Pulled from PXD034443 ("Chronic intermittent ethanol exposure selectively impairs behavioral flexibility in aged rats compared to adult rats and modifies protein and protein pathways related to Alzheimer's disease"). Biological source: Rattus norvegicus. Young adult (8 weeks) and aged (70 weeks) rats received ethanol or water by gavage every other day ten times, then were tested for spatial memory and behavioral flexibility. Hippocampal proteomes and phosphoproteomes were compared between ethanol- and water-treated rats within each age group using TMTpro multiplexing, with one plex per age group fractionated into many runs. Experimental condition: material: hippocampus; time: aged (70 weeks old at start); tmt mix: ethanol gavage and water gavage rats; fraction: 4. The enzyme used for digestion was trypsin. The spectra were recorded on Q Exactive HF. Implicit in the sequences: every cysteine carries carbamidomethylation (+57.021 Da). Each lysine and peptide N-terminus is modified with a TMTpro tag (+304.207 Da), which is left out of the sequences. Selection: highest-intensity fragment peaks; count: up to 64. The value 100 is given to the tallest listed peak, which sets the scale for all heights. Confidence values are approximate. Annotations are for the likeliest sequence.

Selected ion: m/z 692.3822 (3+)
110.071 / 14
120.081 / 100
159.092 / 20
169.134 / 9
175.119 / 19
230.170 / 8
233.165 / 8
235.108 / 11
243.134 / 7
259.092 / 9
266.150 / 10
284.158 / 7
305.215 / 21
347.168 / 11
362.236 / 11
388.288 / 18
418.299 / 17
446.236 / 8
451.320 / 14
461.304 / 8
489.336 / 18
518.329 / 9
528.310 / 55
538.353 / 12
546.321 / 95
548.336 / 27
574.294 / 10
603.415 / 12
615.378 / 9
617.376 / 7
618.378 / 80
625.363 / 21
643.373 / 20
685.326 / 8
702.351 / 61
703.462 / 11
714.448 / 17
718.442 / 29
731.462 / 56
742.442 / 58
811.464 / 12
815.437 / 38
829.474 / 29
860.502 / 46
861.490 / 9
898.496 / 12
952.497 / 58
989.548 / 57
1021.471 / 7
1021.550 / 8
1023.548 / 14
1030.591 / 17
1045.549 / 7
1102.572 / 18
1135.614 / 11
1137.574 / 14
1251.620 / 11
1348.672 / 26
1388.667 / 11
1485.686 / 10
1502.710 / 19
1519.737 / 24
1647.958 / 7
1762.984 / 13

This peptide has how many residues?
It has 14 residues.

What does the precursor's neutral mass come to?
By the relation M = (m/z − 1.00728) × 3, M is 2074.125 Da.

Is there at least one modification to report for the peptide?
No, nothing to report.

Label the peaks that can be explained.
1030.591 -> y6 | 362.236 -> b1 +G | 546.321 -> b3 +PS | 643.373 -> b4 +P | 742.442 -> b5 +V | 829.474 -> b6 +S | 1045.549 -> b8 +SE | 1102.572 -> b9 +G | 1647.958 -> b11 +IK | 1762.984 -> b12 +D | 528.310 -> b3-H2O | 625.363 -> b4-H2O | 811.464 -> b6-H2O | 898.496 -> b7-H2O | 518.329 -> a3 | 615.378 -> a4 | 714.448 -> a5 | 266.150 -> int. SPV-H2O | 284.158 -> int. SPV | 603.415 -> int. GIK | 718.442 -> int. GIKD | 120.081 -> immonium F | 305.215 -> intact tag

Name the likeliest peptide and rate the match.
GPSPVSSEGIKDFF - confident, 99%

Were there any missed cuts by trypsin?
1 (after K11).

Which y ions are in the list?
y6.

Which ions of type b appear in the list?
b1, b3, b4, b5, b6, b8, b9, b11 and b12.

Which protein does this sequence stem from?
Solute carrier family 12 member 5 (Slc12a5, Q63633), residues 1043 to 1056.